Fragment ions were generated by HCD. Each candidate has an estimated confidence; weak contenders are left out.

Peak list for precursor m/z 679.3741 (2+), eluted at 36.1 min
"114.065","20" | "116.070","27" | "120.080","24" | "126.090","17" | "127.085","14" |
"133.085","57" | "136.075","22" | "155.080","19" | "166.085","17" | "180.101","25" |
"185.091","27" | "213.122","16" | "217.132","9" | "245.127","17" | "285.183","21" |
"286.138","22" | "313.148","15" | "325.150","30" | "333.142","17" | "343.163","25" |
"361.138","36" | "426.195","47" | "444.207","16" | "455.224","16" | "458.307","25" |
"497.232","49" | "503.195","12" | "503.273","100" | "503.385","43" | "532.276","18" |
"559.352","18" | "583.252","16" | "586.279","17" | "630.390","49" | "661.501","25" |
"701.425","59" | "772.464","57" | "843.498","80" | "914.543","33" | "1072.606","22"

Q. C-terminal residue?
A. L/I, leucine or isoleucine.

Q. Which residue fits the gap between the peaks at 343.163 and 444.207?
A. The gap equals 101.044 and corresponds to threonine (T), which has a residue mass of 101.048.

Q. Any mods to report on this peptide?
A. Yep: acetylation on the N-terminus.

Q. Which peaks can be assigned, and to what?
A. {"458.307": "y4", "559.352": "y5 +T", "630.390": "y6 +A", "701.425": "y7 +A", "772.464": "y8 +A", "843.498": "y9 +A", "914.543": "y10 +A", "1072.606": "y12 +GT", "185.091": "b2 +(ac)-AA", "286.138": "b3 +T", "343.163": "b4 +G", "444.207": "b5 +T", "586.279": "b7 +AA", "325.150": "b4-H2O", "426.195": "b5-H2O", "497.232": "b6-H2O"}

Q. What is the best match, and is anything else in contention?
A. (ac)-AATGTAAAAATGRLL
Posterior probability: 99%

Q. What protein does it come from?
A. Amyloid beta precursor like protein 2 (APLP2, Q06481), residues 2 to 16.

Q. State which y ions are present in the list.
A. y4, y5, y6, y7, y8, y9, y10 and y12.

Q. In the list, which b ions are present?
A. b2, b3, b4, b5 and b7.